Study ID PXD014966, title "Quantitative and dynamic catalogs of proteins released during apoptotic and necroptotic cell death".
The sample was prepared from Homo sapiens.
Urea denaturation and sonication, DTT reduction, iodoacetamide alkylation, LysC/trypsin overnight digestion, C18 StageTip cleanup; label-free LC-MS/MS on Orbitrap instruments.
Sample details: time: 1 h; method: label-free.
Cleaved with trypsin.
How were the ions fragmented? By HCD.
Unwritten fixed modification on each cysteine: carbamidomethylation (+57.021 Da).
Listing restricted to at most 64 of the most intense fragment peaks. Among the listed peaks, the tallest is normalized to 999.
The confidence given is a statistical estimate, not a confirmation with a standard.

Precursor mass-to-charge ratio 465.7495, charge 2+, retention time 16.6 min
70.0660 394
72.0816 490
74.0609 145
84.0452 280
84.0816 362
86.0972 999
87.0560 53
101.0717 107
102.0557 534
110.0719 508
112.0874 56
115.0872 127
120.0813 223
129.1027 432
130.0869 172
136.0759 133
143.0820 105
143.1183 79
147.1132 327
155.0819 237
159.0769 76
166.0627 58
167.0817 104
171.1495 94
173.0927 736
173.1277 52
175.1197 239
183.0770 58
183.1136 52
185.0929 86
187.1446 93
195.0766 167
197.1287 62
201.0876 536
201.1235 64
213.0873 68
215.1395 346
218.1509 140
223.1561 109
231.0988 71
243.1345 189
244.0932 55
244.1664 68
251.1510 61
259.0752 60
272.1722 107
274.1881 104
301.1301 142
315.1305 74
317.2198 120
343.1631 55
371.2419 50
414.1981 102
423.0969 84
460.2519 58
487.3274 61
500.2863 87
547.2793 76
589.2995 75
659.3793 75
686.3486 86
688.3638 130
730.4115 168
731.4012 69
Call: AEAGDAVVAK
ID confidence: near certain
Precursor error: +2.8 ppm; Intensity explained: 43%; Bond coverage: 6 of 9; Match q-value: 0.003; From protein: Mitochondrial import inner membrane translocase subunit Tim29 (TIMM29, Q9BSF4); Observed mass: 929.484 Da; Residues the ladder does not order: A1-E2, G4-D5, A6-V7
Peak assignments:
m/z 173.0927: a(2)
m/z 201.0876: b(2)
m/z 102.0557: E immonium
m/z 72.0816: V immonium
m/z 129.1027: y(1)-H2O
m/z 84.0816: K-NH3 immonium
m/z 147.1132: y(1)
m/z 84.0452: E-H2O immonium
m/z 130.0869: y(1)-NH3
m/z 730.4115: y(8)
m/z 218.1509: y(2)
m/z 317.2198: y(3)
m/z 659.3793: y(7)
m/z 315.1305: internal AGDA
m/z 244.1664: y(5) 2+
m/z 201.1235: y(2)-NH3
m/z 487.3274: y(5)
m/z 183.0770: b(2)-H2O
m/z 244.0932: internal AGD
m/z 343.1631: internal GDAV